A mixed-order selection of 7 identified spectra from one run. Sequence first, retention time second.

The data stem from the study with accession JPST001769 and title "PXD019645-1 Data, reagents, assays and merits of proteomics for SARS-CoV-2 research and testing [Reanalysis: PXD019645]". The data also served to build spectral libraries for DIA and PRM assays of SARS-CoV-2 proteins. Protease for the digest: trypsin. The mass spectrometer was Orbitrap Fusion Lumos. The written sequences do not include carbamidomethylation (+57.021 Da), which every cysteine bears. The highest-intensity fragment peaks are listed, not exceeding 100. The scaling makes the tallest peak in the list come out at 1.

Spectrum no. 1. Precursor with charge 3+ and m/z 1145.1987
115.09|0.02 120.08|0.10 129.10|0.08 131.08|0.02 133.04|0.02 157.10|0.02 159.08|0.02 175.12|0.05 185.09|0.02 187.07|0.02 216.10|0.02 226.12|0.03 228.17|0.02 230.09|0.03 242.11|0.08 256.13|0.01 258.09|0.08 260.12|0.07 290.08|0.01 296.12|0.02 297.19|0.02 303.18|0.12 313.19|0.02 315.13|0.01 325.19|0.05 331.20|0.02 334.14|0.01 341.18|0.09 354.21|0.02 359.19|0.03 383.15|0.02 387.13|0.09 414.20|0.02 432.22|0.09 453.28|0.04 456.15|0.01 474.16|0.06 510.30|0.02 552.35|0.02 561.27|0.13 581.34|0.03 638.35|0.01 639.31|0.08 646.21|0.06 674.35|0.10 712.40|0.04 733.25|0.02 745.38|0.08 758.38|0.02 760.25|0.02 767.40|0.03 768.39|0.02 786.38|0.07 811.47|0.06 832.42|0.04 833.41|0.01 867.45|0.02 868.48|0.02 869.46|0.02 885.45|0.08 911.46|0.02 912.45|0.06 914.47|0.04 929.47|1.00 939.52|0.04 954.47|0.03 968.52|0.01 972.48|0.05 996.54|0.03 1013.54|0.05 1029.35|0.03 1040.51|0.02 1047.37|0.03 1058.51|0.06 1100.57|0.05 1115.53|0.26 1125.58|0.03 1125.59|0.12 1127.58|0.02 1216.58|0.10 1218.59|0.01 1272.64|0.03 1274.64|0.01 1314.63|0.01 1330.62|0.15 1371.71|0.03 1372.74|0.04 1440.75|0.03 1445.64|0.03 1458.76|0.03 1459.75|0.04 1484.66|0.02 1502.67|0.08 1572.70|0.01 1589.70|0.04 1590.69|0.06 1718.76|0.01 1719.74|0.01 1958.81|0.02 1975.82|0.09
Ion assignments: [(175.12, "y1"), (303.18, "y2"), (432.22, "y3"), (561.27, "y4"), (674.35, "y5"), (745.38, "y6"), (832.42, "y7"), (929.47, "y8"), (1058.51, "y9"), (1115.53, "y10"), (1216.58, "y11"), (1330.62, "y12"), (1445.64, "y13"), (1502.67, "y14"), (1589.70, "y15"), (1975.82, "y18"), (159.08, "b2"), (260.12, "b3"), (359.19, "b4"), (712.40, "b8"), (811.47, "b9"), (868.48, "b10"), (939.52, "b11"), (996.54, "b12"), (1125.59, "b13"), (1272.64, "b14"), (1371.71, "b15"), (1458.76, "b16"), (911.46, "y8-H2O"), (912.45, "y8-NH3"), (1040.51, "y9-H2O"), (1484.66, "y14-H2O"), (1958.81, "y18-NH3"), (242.11, "b3-H2O"), (341.18, "b4-H2O"), (1440.75, "b16-H2O"), (131.08, "a2"), (331.20, "a4"), (129.10, "int(VG-CO)"), (157.10, "int(VG)"), (185.09, "int(SP)"), (187.07, "int(GE)"), (216.10, "int(NT)"), (226.12, "int(PGA)"), (228.17, "int(VK)"), (230.09, "int(PC-CO)"), (256.13, "int(PSA)"), (258.09, "int(PC)"), (290.08, "int(CE)"), (315.13, "int(GAGE)"), (325.19, "int(PGAV)"), (334.14, "int(GEF)"), (354.21, "int(KPGA)"), (387.13, "int(PCE)"), (474.16, "int(SPCE)"), (646.21, "int(PCESGD)"), (120.08, "Imm-F"), (133.04, "Imm-C(cam)"), (1590.69, "y15 isotope")]
Candidate: SATVKPGAVGAGEFVSPCESGDNTGEPSALEEQR
Confidence in the match: 0.99
RT (min): 9.8

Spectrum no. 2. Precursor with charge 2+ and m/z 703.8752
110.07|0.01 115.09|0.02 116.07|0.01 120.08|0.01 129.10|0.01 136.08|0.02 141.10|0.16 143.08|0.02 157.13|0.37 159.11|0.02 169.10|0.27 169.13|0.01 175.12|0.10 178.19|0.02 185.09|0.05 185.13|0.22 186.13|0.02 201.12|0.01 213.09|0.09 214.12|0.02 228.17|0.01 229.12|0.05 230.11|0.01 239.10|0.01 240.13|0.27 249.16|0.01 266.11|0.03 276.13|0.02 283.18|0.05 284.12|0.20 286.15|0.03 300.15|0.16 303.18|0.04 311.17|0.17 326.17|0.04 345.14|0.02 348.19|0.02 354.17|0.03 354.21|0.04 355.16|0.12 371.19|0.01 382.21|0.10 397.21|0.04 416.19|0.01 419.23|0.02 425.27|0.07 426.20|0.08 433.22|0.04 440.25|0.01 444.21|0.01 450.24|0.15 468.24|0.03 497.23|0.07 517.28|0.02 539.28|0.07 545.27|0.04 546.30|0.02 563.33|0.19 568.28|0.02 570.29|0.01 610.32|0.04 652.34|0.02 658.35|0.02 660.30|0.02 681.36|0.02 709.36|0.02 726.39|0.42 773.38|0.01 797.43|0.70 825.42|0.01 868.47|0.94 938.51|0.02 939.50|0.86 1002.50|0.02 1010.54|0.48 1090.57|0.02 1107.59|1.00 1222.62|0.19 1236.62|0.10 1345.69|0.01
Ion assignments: [(175.12, "y1"), (303.18, "y2"), (450.24, "y3"), (563.33, "y4"), (726.39, "y5"), (797.43, "y6"), (868.47, "y7"), (939.50, "y8"), (1010.54, "y9"), (1107.59, "y10"), (1222.62, "y11"), (185.13, "b2"), (300.15, "b3"), (397.21, "b4"), (468.24, "b5"), (539.28, "b6"), (610.32, "b7"), (681.36, "b8"), (286.15, "y2-NH3"), (433.22, "y3-NH3"), (546.30, "y4-NH3"), (709.36, "y5-NH3"), (1090.57, "y10-NH3"), (157.13, "a2"), (440.25, "a5"), (115.09, "int(AA-CO)"), (141.10, "int(PA-CO)"), (143.08, "int(AA)"), (169.10, "int(PA)"), (185.09, "int(DP-CO)"), (201.12, "int(LD-CO)"), (213.09, "int(DP)"), (214.12, "int(AAA)"), (229.12, "int(LD)"), (240.13, "int(PAA)"), (276.13, "int(FQ)"), (284.12, "int(DPA)"), (311.17, "int(PAAA)"), (326.17, "int(LDP)"), (348.19, "int(AYL)"), (355.16, "int(DPAA)"), (382.21, "int(PAAAA)"), (419.23, "int(AAYL)"), (545.27, "int(PAAAAY)"), (120.08, "Imm-F"), (136.08, "Imm-Y")]
Candidate: ALDPAAAAYLFQR
Confidence in the match: 0.99
RT (min): 13.7

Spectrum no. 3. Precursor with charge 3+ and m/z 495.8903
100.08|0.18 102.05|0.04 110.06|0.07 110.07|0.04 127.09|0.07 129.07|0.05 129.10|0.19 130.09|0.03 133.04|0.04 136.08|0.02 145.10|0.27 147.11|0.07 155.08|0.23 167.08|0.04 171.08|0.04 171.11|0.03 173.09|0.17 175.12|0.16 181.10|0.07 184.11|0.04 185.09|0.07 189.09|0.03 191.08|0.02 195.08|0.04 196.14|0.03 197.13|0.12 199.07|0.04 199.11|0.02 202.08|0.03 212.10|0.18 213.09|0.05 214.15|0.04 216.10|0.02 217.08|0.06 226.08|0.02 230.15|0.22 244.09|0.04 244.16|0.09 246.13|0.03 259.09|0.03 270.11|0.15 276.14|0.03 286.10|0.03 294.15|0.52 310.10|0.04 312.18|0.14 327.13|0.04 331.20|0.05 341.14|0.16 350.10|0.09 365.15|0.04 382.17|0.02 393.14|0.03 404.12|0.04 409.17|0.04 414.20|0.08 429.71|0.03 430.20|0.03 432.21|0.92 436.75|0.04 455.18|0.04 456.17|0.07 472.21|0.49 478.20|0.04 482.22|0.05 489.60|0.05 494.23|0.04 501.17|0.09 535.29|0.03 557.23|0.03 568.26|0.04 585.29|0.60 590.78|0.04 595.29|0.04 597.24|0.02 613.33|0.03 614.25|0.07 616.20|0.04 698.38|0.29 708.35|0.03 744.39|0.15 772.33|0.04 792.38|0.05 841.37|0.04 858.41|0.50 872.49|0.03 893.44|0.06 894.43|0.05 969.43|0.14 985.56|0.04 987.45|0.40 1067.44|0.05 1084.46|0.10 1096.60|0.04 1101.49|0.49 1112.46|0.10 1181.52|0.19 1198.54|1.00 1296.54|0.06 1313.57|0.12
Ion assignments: [(175.12, "y1"), (312.18, "y2"), (472.21, "y3"), (585.29, "y4"), (698.38, "y5"), (858.41, "y6"), (429.71, "y6++"), (987.45, "y7"), (494.23, "y7++"), (1101.49, "y8"), (1198.54, "y9"), (1313.57, "y10"), (173.09, "b2"), (455.18, "y3-NH3"), (841.37, "y6-NH3"), (969.43, "y7-H2O"), (1084.46, "y8-NH3"), (1181.52, "y9-NH3"), (1296.54, "y10-NH3"), (155.08, "b2-H2O"), (270.11, "b3-H2O"), (145.10, "a2"), (184.11, "int(PN-CO)"), (185.09, "int(DP-CO)"), (189.09, "int(TD-CO)"), (199.07, "int(TD-H2O)"), (212.10, "int(PN)"), (213.09, "int(DP)"), (216.10, "int(NE-CO)"), (217.08, "int(TD)"), (226.08, "int(NE-H2O)"), (244.09, "int(NE)"), (327.13, "int(DPN)"), (341.14, "int(PNE)"), (404.12, "int(NEC)"), (501.17, "int(PNEC)"), (102.05, "Imm-E"), (110.07, "Imm-H"), (133.04, "Imm-C(cam)")]
Candidate: ATDPNECIICHR
Confidence in the match: 0.99
RT (min): 5.3

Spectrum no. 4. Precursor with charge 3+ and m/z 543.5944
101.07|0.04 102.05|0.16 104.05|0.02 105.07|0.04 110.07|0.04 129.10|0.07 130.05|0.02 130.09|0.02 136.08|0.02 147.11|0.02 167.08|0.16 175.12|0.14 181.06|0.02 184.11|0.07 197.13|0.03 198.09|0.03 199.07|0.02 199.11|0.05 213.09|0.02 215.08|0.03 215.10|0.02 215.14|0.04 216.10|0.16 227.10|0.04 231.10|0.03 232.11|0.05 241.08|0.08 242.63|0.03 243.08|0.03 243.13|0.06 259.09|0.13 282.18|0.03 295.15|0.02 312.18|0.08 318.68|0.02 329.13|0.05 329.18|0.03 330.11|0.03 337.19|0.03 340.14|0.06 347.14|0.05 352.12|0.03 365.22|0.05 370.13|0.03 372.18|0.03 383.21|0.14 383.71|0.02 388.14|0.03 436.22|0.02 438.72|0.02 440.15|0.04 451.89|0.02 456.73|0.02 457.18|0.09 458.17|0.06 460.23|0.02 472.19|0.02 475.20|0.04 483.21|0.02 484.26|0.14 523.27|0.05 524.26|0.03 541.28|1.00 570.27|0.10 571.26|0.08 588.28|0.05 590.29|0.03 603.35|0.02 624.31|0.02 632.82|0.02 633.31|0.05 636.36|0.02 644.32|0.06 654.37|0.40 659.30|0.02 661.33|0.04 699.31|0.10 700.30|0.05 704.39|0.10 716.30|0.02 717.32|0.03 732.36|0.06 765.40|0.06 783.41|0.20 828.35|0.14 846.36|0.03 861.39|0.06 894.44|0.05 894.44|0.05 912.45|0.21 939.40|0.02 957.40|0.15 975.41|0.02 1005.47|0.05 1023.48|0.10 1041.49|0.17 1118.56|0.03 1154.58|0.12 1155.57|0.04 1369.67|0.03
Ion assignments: [(175.12, "y1"), (312.18, "y2"), (383.21, "y3"), (484.26, "y4"), (242.63, "y4++"), (541.28, "y5"), (654.37, "y6"), (783.41, "y7"), (912.45, "y8"), (456.73, "y8++"), (1041.49, "y9"), (1154.58, "y10"), (1369.67, "y12"), (347.14, "b3"), (475.20, "b4"), (588.28, "b5"), (717.32, "b6"), (846.36, "b7"), (975.41, "b8"), (295.15, "y2-NH3"), (523.27, "y5-H2O"), (524.26, "y5-NH3"), (636.36, "y6-H2O"), (318.68, "y6-H2O++"), (765.40, "y7-H2O"), (894.44, "y8-H2O"), (1023.48, "y9-H2O"), (632.82, "y11-H2O++"), (633.31, "y11-NH3++"), (243.08, "b2-NH3"), (329.13, "b3-H2O"), (330.11, "b3-NH3"), (457.18, "b4-H2O"), (458.17, "b4-NH3"), (570.27, "b5-H2O"), (571.26, "b5-NH3"), (699.31, "b6-H2O"), (700.30, "b6-NH3"), (828.35, "b7-H2O"), (957.40, "b8-H2O"), (101.07, "a1"), (232.11, "a2"), (198.09, "int(SQ-H2O)"), (215.14, "int(LE-CO)"), (216.10, "int(SQ)"), (231.10, "int(EE-CO)"), (241.08, "int(EE-H2O)"), (243.13, "int(LE)"), (259.09, "int(EE)"), (329.18, "int(SQL)"), (370.13, "int(EEE-H2O)"), (372.18, "int(LEE)"), (388.14, "int(EEE)"), (460.23, "int(MSQL)"), (102.05, "Imm-E"), (104.05, "Imm-M"), (110.07, "Imm-H")]
Candidate: QMSQLEEELGTAHR
Confidence in the match: 0.99
RT (min): 7.8

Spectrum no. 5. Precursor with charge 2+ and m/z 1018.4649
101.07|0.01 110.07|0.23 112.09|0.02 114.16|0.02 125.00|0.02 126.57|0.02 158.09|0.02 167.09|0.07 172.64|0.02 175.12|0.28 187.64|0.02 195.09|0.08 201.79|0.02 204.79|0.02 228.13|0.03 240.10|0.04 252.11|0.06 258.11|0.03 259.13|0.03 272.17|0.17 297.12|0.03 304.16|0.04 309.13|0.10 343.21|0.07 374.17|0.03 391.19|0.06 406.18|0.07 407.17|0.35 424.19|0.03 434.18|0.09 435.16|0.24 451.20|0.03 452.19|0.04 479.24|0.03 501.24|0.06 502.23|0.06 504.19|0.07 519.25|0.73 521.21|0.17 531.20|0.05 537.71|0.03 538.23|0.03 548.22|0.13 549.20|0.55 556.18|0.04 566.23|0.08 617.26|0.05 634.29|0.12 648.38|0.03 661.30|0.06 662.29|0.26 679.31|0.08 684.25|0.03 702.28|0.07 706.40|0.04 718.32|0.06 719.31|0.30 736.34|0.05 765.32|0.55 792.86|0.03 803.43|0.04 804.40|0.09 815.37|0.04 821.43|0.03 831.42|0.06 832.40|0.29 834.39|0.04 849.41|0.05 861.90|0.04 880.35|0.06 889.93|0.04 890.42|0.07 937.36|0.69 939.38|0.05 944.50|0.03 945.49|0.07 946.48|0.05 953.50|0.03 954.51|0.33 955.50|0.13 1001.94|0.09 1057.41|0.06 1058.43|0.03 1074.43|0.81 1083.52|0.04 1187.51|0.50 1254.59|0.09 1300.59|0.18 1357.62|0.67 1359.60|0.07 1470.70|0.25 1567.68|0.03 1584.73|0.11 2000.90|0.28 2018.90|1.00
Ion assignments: [(175.12, "y1"), (304.16, "y2"), (391.19, "y3"), (519.25, "y4"), (634.29, "y5"), (765.32, "y6"), (880.35, "y7"), (937.36, "y8"), (1074.43, "y9"), (537.71, "y9++"), (1187.51, "y10"), (1300.59, "y11"), (1357.62, "y12"), (1470.70, "y13"), (1584.73, "y14"), (792.86, "y14++"), (889.93, "y16++"), (258.11, "b2"), (452.19, "b4"), (566.23, "b5"), (679.31, "b6"), (736.34, "b7"), (849.41, "b8"), (158.09, "y1-NH3"), (374.17, "y3-NH3"), (501.24, "y4-H2O"), (502.23, "y4-NH3"), (617.26, "y5-NH3"), (1057.41, "y9-NH3"), (240.10, "b2-H2O"), (297.12, "b3-H2O"), (434.18, "b4-H2O"), (435.16, "b4-NH3"), (548.22, "b5-H2O"), (549.20, "b5-NH3"), (661.30, "b6-H2O"), (662.29, "b6-NH3"), (718.32, "b7-H2O"), (719.31, "b7-NH3"), (831.42, "b8-H2O"), (832.40, "b8-NH3"), (944.50, "b9-H2O"), (945.49, "b9-NH3"), (1254.59, "b12-NH3"), (101.07, "a1"), (424.19, "a4"), (821.43, "a8"), (167.09, "int(GH-CO)"), (195.09, "int(GH)"), (228.13, "int(NL)"), (252.11, "int(HN)"), (309.13, "int(GHN)"), (110.07, "Imm-H"), (112.09, "Imm-R-NH3")]
Candidate: QEGHNLGLLHGDMDQSER
Confidence in the match: 0.99
RT (min): 6.5

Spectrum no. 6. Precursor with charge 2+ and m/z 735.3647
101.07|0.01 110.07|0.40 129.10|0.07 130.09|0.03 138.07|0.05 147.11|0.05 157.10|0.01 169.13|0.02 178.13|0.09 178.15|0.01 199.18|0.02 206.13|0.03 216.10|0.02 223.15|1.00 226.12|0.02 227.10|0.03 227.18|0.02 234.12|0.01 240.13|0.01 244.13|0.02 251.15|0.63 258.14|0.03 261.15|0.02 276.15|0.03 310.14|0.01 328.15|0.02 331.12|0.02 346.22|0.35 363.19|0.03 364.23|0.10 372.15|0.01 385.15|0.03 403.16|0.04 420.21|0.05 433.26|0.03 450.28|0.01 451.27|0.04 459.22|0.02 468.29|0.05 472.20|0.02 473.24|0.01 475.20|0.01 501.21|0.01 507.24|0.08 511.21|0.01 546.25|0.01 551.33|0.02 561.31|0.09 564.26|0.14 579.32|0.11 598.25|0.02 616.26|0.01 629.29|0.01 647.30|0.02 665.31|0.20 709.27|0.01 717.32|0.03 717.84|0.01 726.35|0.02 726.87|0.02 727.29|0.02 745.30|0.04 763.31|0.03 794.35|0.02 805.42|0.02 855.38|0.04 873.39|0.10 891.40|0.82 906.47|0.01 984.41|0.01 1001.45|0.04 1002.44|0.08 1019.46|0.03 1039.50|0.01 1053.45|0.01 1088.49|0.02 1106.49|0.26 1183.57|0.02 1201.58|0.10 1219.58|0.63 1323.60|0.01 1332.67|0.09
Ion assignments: [(147.11, "y1"), (276.15, "y2"), (363.19, "y3"), (420.21, "y4"), (507.24, "y5"), (564.26, "y6"), (665.31, "y7"), (794.35, "y8"), (891.40, "y9"), (1019.46, "y10"), (1106.49, "y11"), (1219.58, "y12"), (1332.67, "y13"), (251.15, "b2"), (364.23, "b3"), (451.27, "b4"), (579.32, "b5"), (805.42, "b7"), (906.47, "b8"), (1323.60, "b13"), (129.10, "y1-H2O"), (130.09, "y1-NH3"), (258.14, "y2-H2O"), (546.25, "y6-H2O"), (647.30, "y7-H2O"), (873.39, "y9-H2O"), (1001.45, "y10-H2O"), (1002.44, "y10-NH3"), (1088.49, "y11-H2O"), (1201.58, "y12-H2O"), (346.22, "b3-H2O"), (433.26, "b4-H2O"), (561.31, "b5-H2O"), (473.24, "b9-H2O++"), (223.15, "a2"), (551.33, "a5"), (726.35, "parent-H2O++"), (199.18, "int(IL-CO)"), (216.10, "int(SQ)"), (226.12, "int(QP)"), (227.10, "int(PE)"), (227.18, "int(IL)"), (310.14, "int(PET-H2O)"), (328.15, "int(PET)"), (472.20, "int(PETGS)"), (101.07, "Imm-Q"), (110.07, "Imm-H")]
Candidate: HILSQPETGSGSEK
Confidence in the match: 0.99
RT (min): 3.8

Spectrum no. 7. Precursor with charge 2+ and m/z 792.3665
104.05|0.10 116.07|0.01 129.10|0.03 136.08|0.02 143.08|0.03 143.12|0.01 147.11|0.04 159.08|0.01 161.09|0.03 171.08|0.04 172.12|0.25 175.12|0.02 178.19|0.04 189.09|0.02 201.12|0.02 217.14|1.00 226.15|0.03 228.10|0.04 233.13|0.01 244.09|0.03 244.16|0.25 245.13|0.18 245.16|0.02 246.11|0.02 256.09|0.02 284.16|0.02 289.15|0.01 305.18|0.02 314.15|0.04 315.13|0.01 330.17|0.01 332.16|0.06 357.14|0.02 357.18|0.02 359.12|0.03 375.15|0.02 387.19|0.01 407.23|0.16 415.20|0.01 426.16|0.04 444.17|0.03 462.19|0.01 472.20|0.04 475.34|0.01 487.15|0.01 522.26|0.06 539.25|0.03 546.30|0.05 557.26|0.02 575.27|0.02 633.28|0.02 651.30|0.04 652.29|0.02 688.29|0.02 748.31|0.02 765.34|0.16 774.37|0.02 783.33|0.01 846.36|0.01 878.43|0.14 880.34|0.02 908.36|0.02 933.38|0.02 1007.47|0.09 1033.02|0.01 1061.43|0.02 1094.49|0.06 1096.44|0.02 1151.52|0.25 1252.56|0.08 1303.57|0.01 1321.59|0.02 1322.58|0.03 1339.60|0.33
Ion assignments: [(147.11, "y1"), (244.16, "y2"), (407.23, "y3"), (522.26, "y4"), (651.30, "y5"), (765.34, "y6"), (878.43, "y7"), (1007.47, "y8"), (1094.49, "y9"), (1151.52, "y10"), (1252.56, "y11"), (1339.60, "y12"), (245.13, "b2"), (332.16, "b3"), (129.10, "y1-H2O"), (226.15, "y2-H2O"), (748.31, "y6-NH3"), (1321.59, "y12-H2O"), (314.15, "b3-H2O"), (415.20, "b4-H2O"), (688.29, "b7-H2O"), (217.14, "a2"), (159.08, "int(TG)"), (161.09, "int(ST-CO)"), (171.08, "int(ST-H2O)"), (189.09, "int(ST)"), (201.12, "int(IS)"), (228.10, "int(STG-H2O)"), (244.09, "int(NE)"), (246.11, "int(STG)"), (330.17, "int(SEL)"), (359.12, "int(NED)"), (375.15, "int(TGSE)"), (472.20, "int(LNED)"), (104.05, "Imm-M"), (136.08, "Imm-Y")]
Candidate: MISTGSELNEDYPK
Confidence in the match: 0.99
RT (min): 8.4